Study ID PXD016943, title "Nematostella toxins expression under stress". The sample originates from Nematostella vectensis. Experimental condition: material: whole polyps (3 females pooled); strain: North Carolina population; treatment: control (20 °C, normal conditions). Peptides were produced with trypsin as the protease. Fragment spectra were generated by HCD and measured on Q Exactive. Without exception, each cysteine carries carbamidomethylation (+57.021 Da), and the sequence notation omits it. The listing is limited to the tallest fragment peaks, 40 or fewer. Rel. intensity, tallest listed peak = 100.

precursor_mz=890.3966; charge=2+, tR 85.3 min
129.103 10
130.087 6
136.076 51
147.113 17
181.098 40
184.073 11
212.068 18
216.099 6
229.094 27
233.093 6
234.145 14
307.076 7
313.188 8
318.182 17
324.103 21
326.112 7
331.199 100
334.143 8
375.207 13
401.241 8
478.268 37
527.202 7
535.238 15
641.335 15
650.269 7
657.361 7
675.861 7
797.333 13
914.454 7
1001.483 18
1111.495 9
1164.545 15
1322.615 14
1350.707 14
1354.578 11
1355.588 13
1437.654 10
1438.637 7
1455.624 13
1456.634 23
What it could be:
* NNNDGTYSCIYFPSK | 99%
Modifications: only the fixed ones; Molecular formula: C77H110N20O27S; Calculated monoisotopic mass: 1778.7570 Da; Bond coverage: 11 of 14; Taxon: Nematostella vectensis
Annotation: y1 147.113, y2 234.145, y3 331.199, y4 478.268, y5 641.335, y7 914.454, y8 1001.483, y9 1164.545, y11 1322.615, y12 1437.654, b2 229.094, y1-H2O 129.103, y1-NH3 130.087, y3-H2O 313.188, b2-NH3 212.068, b3-NH3 326.112, imm(Y) 136.076